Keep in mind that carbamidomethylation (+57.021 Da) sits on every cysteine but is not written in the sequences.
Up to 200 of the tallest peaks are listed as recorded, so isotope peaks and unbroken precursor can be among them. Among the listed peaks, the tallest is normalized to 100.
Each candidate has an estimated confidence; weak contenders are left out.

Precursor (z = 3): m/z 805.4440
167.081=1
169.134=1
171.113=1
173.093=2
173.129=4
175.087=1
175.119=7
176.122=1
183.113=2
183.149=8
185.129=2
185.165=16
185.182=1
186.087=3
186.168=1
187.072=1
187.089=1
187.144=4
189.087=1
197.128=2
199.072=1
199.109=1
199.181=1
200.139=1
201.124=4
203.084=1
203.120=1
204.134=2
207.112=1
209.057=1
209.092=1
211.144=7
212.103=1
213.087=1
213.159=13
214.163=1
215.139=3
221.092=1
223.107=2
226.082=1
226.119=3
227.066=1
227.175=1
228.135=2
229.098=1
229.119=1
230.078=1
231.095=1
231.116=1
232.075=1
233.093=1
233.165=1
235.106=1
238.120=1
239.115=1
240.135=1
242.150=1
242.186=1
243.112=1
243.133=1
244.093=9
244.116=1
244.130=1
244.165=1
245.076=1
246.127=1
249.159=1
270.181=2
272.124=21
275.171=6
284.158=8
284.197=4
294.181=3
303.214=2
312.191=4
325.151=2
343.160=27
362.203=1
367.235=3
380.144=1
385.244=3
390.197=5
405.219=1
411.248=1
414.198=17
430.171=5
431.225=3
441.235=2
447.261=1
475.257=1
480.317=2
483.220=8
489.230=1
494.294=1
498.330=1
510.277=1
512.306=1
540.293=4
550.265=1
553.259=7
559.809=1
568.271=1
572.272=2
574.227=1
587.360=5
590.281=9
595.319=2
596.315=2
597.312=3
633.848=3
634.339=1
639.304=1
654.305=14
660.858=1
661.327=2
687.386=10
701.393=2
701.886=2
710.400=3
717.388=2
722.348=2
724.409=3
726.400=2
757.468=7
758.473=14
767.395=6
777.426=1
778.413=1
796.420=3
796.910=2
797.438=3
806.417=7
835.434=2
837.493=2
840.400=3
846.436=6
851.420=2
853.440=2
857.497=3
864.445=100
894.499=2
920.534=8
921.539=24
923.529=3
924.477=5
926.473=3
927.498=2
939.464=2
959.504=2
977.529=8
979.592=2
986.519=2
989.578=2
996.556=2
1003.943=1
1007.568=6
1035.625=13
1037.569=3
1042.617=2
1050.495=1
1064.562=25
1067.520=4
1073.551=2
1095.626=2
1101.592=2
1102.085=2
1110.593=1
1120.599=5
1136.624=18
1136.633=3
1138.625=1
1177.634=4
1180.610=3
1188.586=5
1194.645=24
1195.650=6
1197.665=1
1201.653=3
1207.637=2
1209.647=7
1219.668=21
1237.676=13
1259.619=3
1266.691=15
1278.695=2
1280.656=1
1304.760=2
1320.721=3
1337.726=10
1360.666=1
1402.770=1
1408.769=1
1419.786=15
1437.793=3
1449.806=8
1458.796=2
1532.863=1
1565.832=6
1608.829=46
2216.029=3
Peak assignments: y2 = 204.134, y3 = 275.171, y4 = 390.197, y5 = 553.259, y6 = 654.305, y7 = 767.395, y8 = 864.445, y9 = 977.529, y10 = 1064.562, y11 = 1177.634, y12 = 1278.695, y21(2+) = 1101.592, b2 = 213.159, b3 = 284.197, b4 = 385.244, b5 = 498.330, b9 = 894.499, b11 = 1136.633, b12 = 1237.676, b14 = 1437.793, y8-H2O = 846.436, b4-H2O = 367.235, b5-H2O = 480.317, b10-H2O = 989.578, b11-H2O(2+) = 559.809, b12-H2O = 1219.668, b14-H2O = 1419.786, b14-H2O(2+) = 710.400, b15-H2O = 1532.863, a2 = 185.165, int(DAG) = 244.093, int(PLT-H2O) = 294.181, int(PLT) = 312.191, int(TYD) = 380.144, int(PLTY) = 475.257, int(PLTYD) = 590.281, a2 isotope = 186.168, b2 isotope = 214.163, y21(2+) isotope = 1102.085
Leading candidate: VLATIATHSLETLSLPLTYDAGK (99%)
Formula: C109H180N26O35 | Calculated monoisotopic mass: 2413.3104 Da | Backbone bonds with an ion: 16 of 22 | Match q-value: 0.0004 | Organism: Nematostella vectensis | Observed mass: 2413.310 Da | Stretches of unproven order: V1-L2, A6-S9, L10-E11, G22-K23

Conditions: Source species: Nematostella vectensis. The digestion used trypsin. Acquired on Q Exactive. Where isotope peaks gave a fragment's charge, it was converted to its singly charged m/z.